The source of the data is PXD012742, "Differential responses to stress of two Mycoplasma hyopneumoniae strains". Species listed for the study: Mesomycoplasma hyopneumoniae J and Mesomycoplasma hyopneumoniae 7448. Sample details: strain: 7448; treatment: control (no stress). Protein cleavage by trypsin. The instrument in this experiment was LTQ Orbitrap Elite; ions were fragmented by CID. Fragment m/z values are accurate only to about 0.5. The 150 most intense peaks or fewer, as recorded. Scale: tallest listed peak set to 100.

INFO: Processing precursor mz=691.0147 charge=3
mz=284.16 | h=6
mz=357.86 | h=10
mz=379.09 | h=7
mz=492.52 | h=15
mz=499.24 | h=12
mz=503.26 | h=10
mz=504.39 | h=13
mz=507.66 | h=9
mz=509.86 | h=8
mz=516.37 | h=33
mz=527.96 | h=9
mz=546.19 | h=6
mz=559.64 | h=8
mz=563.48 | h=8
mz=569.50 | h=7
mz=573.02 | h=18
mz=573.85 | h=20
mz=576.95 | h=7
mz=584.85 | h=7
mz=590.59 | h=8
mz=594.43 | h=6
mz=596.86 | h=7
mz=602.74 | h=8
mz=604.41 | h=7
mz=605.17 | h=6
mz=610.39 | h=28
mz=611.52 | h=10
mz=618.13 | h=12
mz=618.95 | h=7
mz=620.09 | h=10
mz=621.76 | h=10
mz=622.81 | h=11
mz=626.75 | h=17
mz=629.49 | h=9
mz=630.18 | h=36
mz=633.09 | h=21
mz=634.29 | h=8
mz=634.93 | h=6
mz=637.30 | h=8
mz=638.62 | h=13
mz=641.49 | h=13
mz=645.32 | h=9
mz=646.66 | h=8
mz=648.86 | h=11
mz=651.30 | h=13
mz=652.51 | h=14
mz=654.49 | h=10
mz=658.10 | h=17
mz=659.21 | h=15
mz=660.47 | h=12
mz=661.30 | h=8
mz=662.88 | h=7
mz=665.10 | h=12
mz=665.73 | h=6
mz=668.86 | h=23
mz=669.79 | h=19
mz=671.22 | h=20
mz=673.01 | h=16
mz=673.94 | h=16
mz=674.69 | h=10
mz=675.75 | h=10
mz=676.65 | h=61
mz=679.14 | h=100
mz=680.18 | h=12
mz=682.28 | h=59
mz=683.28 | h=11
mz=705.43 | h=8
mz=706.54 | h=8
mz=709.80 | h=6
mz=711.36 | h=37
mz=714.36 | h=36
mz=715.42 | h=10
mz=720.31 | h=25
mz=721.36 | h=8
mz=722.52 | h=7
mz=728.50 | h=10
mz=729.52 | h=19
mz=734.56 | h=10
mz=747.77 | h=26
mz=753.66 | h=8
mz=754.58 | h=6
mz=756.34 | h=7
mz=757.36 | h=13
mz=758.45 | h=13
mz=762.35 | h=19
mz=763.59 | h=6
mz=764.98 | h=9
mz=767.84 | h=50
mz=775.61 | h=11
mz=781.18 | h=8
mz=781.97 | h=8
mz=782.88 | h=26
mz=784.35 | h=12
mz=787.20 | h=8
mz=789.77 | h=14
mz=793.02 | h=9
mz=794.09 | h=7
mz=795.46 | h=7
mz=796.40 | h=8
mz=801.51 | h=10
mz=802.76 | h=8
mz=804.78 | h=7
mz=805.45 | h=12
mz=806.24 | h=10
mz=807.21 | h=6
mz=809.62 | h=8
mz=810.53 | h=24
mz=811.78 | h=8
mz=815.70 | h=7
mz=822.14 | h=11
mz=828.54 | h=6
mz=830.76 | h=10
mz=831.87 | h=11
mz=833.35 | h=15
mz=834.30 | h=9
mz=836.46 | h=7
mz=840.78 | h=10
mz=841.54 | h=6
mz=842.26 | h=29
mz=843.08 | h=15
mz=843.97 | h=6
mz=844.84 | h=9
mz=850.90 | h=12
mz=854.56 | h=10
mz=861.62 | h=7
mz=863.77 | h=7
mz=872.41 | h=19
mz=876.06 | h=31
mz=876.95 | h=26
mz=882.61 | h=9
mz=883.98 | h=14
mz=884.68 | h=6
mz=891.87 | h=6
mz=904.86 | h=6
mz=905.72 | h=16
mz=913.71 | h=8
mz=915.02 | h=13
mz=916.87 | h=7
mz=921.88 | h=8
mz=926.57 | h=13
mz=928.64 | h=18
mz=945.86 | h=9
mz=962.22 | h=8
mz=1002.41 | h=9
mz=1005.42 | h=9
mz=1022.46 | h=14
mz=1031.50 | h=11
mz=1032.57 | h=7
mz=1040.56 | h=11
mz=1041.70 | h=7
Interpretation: ELQQEKGLNPTAEEISER
How sure: near certain, 99%
Modified residues: none
Molecular formula: C86H143N25O34
Monoisotopic mass: 2070.0229 Da
Mass error: -0.3 ppm
Intensity explained: 12%
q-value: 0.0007
Protein: DNA-directed RNA polymerase sigma factor (rpoD, Q4AAX6)
Position in protein: 525-542
Measured neutral mass: 2070.022 Da
Residues whose order the peaks leave open: E1-L2, E5-K6, P10-T11, I15-R18
Matched peaks: b4 (499.24); y4 (504.39); y9(2+) (516.37); b11(2+) (620.09); y11(2+) (630.18); b6 (756.34); y6 (762.35); b14(2+) (784.35); y14(2+) (787.20); y7 (833.35); y7+i (834.30); y15(2+) (850.90); y16(2+) (915.02); b8 (926.57); y9 (1031.50); y9+i (1032.57); b9 (1040.56); b9+i (1041.70)